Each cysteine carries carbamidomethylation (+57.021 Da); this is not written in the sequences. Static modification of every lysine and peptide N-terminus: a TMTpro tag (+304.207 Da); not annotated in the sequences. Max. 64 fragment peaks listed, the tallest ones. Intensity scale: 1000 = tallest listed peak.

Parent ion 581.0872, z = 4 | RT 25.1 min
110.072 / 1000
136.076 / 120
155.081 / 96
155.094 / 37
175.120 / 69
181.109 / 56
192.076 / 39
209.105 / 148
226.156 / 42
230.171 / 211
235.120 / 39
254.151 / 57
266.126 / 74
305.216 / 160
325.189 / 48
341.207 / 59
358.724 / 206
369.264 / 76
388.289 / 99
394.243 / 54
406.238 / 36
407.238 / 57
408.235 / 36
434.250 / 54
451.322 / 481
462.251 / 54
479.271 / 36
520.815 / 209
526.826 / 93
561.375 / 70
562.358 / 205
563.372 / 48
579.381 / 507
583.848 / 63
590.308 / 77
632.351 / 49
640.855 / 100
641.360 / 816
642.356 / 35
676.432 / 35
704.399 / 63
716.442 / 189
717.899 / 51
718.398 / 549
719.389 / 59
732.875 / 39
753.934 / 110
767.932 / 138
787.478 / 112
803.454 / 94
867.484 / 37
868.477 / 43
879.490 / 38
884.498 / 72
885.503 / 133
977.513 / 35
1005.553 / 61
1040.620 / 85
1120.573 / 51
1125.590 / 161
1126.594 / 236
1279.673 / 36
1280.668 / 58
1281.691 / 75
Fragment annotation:
ion	m/z
imm. H	110.07
PG internal	155.08
AH-CO internal	181.11
AH internal	209.11
PGV internal	254.15
HQ internal	266.13
tag ion	305.22
PGVA internal	325.19
y3^2	358.72
b1^2	369.26
y4^2	394.24
y1	451.32
PGVAH internal	462.25
y7^2	520.82
b3^2	526.83
y2-NH3	562.36
y2	579.38
b5^2	583.85
PGVAHQ internal	590.31
b6-H2O^2	632.35
b6^2	641.36
y3	716.44
b8^2	718.40
b9^2	767.93
y4	787.48
b10^2	803.45
y7	1040.62
Potential peptides:
1. KWEGGDPGVAHQK, near certain
Modified residues: only the fixed ones
Molecular formula: C86[13C]21H168N22[15N]6O28
Calculated monoisotopic mass: 2320.3109 Da
Mass error: +3.8 ppm
Cleavages seen: 9 of 12
From protein: Heat shock 70 kDa protein 12B (Hspa12b, Q9CZJ2)
Location: 90-102
Neutral mass: 2320.320 Da

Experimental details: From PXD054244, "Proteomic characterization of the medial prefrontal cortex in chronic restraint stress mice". The sample was obtained from Mus musculus. The sample: material: medial prefrontal cortex. The protein sample was treated with trypsin for digestion. The mass spectrometer used for acquisition was Orbitrap Fusion Lumos.